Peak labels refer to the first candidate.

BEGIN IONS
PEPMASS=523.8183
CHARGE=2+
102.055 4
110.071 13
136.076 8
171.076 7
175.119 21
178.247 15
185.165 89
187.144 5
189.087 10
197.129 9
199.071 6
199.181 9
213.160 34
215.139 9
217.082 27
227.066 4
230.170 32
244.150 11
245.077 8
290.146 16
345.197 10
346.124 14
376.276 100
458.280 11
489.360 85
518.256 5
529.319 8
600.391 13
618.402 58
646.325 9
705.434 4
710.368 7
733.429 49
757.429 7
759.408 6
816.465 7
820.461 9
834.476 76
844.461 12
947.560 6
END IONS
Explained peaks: 376.276 = y1, 185.165 = a2, 489.360 = y2, 834.476 = y5, 618.402 = y3, 733.429 = y4, 213.160 = b2, 230.170 = cleaved tag, 217.082 = internal-TD, 346.124 = internal-TDE, 600.391 = y3-H2O, 189.087 = internal-TD-CO, 215.139 = internal-LT, 197.129 = internal-LT-H2O, 245.077 = internal-DE, 816.465 = y5-H2O, 199.071 = internal-TD-H2O, 947.560 = y6, 187.144 = internal-LT-CO, 102.055 = imm. E, 227.066 = internal-DE-H2O
Interpretation: VLTDELK(tmt) (near certain)
Chemical formula: C44[13C]4H84N9[15N]O15
Monoisotopic mass: 1045.6222 Da
Intensity explained: 77%
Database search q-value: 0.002
Organism: Homo sapiens
Measured neutral mass: 1045.622 Da

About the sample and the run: The biological source of the sample is Homo sapiens. Experimental condition: material: secretome (cell culture supernatant). Protein digestion was performed with trypsin. Instrument used: Q Exactive.